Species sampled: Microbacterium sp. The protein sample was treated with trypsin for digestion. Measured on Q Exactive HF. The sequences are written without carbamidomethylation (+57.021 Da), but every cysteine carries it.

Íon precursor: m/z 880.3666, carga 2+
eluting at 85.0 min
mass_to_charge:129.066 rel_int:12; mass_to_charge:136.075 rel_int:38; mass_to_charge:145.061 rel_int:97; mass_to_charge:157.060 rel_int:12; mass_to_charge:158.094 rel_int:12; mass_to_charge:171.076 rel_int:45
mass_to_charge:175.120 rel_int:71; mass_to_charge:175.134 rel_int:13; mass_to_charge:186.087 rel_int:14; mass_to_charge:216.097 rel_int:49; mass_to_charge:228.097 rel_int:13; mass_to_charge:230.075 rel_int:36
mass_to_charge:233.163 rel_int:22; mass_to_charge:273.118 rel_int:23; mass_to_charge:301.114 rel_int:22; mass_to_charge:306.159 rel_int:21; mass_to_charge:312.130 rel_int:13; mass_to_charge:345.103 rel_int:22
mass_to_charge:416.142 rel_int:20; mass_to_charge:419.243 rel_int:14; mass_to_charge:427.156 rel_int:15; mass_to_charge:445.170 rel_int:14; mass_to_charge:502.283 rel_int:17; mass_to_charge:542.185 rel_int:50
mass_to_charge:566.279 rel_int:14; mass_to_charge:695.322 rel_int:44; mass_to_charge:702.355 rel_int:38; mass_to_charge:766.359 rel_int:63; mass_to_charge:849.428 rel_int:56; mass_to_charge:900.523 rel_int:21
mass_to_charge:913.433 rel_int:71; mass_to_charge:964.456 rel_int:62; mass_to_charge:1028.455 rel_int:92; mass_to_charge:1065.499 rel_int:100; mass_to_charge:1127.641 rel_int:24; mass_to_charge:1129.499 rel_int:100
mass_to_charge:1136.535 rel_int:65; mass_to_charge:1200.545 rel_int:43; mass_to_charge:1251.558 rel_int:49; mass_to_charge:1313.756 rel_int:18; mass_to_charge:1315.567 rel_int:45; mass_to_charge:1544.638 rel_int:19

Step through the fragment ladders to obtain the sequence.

The precursor appears at m/z 880.3666 with charge 2+; its neutral mass is 1758.719 Da.

The y ions, taken from the C-terminus, build up from water plus a proton (19.018):
y1 175.120: +156.102 = R
y2 306.159: +131.039 = M
y3 419.243: +113.084 = L/I
y4 566.279: +147.036 = M(+15.99)
y5 695.322: +129.043 = E
y6 766.359: +71.037 = A
y7 913.433: +147.074 = F
y8 1028.455: +115.022 = D
y9 1129.499: +101.044 = T
y10 1200.545: +71.046 = A
y11 1315.567: +115.022 = D
y 1544.638: +229.071 = maybe D + N; order not shown
Last y ion to whole peptide (MH+): 215.09 = maybe N + T, or Q + S; order not shown

From the N-terminus, the b series, with one proton (1.007) as its origin:
b2 145.061: +144.054 = maybe G + S; order not shown
b3 216.097: +71.036 = A
b4 273.118: +57.021 = G
b6 445.170: +172.052 = maybe D + G; order not shown

Combined: <144.054>AG<172.052>DATDFAEM(ox)LMR. These steps give only the mass of each gap. L = Leu or Ile.

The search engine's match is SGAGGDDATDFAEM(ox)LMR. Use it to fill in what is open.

The gap of 144.054 is SG, calculated 144.053.
The gap of 172.052 is GD, calculated 172.048.
Calculated mass 1758.719 Da; observed 1758.719 Da.

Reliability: 98%
Fragment annotation: 129.066 int. GA, 145.061 b2, 158.094 y1-17, 175.120 y1, 186.087 int. GAG, 216.097 b3, 273.118 b4, 301.114 int. AGGD, 306.159 y2, 312.130 b5-18, 345.103 int. GGDD, 419.243 y3, 427.156 b6-18, 445.170 b6, 502.283 y4-64, 542.185 b7-18, 566.279 y4, 695.322 y5, 766.359 y6, 849.428 y7-64, 913.433 y7, 964.456 y8-64, 1028.455 y8, 1065.499 y9-64, 1129.499 y9, 1136.535 y10-64, 1200.545 y10, 1315.567 y11, 1544.638 y14